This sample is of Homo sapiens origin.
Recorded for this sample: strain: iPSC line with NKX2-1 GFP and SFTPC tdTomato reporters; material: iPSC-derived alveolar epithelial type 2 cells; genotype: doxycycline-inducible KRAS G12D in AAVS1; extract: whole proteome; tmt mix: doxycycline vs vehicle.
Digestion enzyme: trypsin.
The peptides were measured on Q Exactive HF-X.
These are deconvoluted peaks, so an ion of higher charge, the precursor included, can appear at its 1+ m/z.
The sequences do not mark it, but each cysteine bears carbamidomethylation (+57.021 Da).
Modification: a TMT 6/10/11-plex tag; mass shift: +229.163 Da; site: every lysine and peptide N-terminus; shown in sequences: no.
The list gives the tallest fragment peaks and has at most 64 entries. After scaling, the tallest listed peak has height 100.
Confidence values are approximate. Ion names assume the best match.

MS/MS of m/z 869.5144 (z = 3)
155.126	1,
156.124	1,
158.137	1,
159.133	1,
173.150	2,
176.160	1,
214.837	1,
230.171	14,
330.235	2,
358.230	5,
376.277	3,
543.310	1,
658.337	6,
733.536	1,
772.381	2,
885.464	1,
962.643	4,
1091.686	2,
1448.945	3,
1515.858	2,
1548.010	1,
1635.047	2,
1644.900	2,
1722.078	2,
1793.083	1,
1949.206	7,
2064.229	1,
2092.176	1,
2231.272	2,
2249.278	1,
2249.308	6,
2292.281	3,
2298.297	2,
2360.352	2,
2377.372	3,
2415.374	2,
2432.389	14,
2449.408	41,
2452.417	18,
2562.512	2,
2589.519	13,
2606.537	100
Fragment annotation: whole tag (230.171), a(1) (330.235), b(1) (358.230), y(1) (376.277), b(3) (543.310), b(4) (658.337), y(2) (733.536), b(5) (772.381), b(6) (885.464), y(4) (962.643), y(5) (1091.686), y(6) (1448.945), b(10) (1515.858), y(7) (1548.010), y(8) (1635.047), b(11) (1644.900), y(9) (1722.078), y(11) (1949.206), y(12) (2064.229), b(14) (2231.272), y(14) (2249.308), precursor (2606.537)
Call: QGQDNLSSVKETQKK
Confidence: 0.99
Other candidates: none close
Precursor mass error: +0.1 ppm; Matched intensity: 60%; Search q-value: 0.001; Protein match: Endoplasmic reticulum resident protein 29 (ERP29, P30040); Organism: Homo sapiens; Neutral mass: 2605.521 Da; Stretches of unproven order: G2-Q3, T12-Q13